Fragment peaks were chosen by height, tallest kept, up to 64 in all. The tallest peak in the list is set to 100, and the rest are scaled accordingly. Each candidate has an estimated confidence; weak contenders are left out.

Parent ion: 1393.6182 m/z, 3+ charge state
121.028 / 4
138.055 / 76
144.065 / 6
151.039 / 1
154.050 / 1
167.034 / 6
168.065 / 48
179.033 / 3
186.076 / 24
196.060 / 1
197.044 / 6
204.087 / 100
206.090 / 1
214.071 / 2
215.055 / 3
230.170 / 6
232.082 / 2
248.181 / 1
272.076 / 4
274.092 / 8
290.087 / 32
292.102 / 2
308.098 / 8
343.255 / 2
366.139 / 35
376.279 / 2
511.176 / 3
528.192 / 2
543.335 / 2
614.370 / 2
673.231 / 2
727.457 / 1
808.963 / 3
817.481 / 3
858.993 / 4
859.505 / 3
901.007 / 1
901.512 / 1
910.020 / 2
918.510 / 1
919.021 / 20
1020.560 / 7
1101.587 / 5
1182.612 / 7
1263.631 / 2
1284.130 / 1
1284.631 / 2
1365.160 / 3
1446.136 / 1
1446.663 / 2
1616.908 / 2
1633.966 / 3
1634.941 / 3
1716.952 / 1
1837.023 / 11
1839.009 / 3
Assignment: (tmt)-LAEALTTSQN(HexNAc4Hex7NeuAc1NeuGc1)K(tmt), very likely
Mods: a TMT 6/10/11-plex tag on the N-terminus, an N-glycan of composition HexNAc4Hex7NeuAc1NeuGc1 on N10 and a TMT 6/10/11-plex tag on K11; Chemical formula: C161[13C]8H282N22[15N]2O95; Calculated mass: 4177.8182 Da; Bond coverage: 5 of 10
Peak assignments:
121.028 / 4 [?]
138.055 / 76 [HexNAc fragment oxonium]
144.065 / 6 [HexNAc fragment oxonium]
151.039 / 1 [?]
154.050 / 1 [?]
167.034 / 6 [?]
168.065 / 48 [HexNAc-2H2O oxonium]
179.033 / 3 [?]
186.076 / 24 [HexNAc-H2O oxonium]
196.060 / 1 [?]
197.044 / 6 [?]
204.087 / 100 [HexNAc oxonium]
206.090 / 1 [?]
214.071 / 2 [?]
215.055 / 3 [?]
230.170 / 6 [tag ion]
232.082 / 2 [?]
248.181 / 1 [?]
272.076 / 4 [?]
274.092 / 8 [NeuAc-H2O oxonium]
290.087 / 32 [NeuGc-H2O oxonium]
292.102 / 2 [NeuAc oxonium]
308.098 / 8 [NeuGc oxonium]
343.255 / 2 [b(1)]
366.139 / 35 [HexHexNAc oxonium]
376.279 / 2 [y(1)]
511.176 / 3 [?]
528.192 / 2 [Hex2HexNAc oxonium]
543.335 / 2 [b(3)]
614.370 / 2 [b(4)]
673.231 / 2 [?]
727.457 / 1 [b(5)]
808.963 / 3 [?]
817.481 / 3 [Y0++]
858.993 / 4 [?]
859.505 / 3 [?]
901.007 / 1 [?]
901.512 / 1 [?]
910.020 / 2 [?]
918.510 / 1 [?]
919.021 / 20 [Y1++]
1020.560 / 7 [Y2++]
1101.587 / 5 [Y3++]
1182.612 / 7 [Y4++]
1263.631 / 2 [Y5++]
1284.130 / 1 [?]
1284.631 / 2 [?]
1365.160 / 3 [?]
1446.136 / 1 [?]
1446.663 / 2 [?]
1616.908 / 2 [?]
1633.966 / 3 [Y0]
1634.941 / 3 [?]
1716.952 / 1 [?]
1837.023 / 11 [Y1]
1839.009 / 3 [?]

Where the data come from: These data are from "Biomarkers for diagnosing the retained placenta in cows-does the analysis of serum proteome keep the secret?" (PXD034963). The biological material was derived from Bos taurus. The sample: material: serum; time: 12-24 h after calving; mixed groups: retained placenta and physiologic puerperium samples plus pooled internal standard. The proteins underwent trypsin digestion. The measurements were made on Q Exactive.